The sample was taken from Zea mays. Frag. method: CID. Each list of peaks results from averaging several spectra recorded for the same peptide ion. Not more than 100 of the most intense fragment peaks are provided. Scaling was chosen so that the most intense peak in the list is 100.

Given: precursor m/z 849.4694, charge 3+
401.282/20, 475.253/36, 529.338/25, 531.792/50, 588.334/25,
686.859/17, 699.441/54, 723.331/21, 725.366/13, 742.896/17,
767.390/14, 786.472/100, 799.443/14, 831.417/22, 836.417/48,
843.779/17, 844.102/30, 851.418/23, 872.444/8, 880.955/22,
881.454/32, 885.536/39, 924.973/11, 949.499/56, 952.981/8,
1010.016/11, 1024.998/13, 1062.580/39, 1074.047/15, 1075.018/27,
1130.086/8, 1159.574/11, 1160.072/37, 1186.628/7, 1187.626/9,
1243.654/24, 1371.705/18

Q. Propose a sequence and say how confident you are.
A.
  AHTDAGGLILLLQDDQVSGLQLLR (confidence 99%)

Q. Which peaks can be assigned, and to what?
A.
mz,ion
401.282,y3
529.338,y4
699.441,y6
786.472,y7
885.536,y8
1243.654,y11
1371.705,y12
742.896,y13 2+
799.443,y14 2+
723.331,b8
836.417,b9
949.499,b10
475.253,b10 2+
1062.580,b11
531.792,b11 2+
588.334,b12 2+
767.390,b15 2+
831.417,b16 2+
880.955,b17 2+
952.981,b19 2+
1130.086,b22 2+
1186.628,b23 2+
872.444,b17-NH3 2+
843.779,p-NH3 3+
844.102,p-NH3 3+ isotope
881.454,b17 2+ isotope

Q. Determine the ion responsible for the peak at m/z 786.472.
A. Ion y7 is the peak at m/z 786.472: the last 7 residues (SGLQLLR), charge 1+.

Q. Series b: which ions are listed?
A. b8, b9, b10, b11, b12, b15, b16, b17, b19, b22 and b23.

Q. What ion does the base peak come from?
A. Assignment for m/z 786.472: y7, i.e. the last 7 residues (SGLQLLR), charge 1+.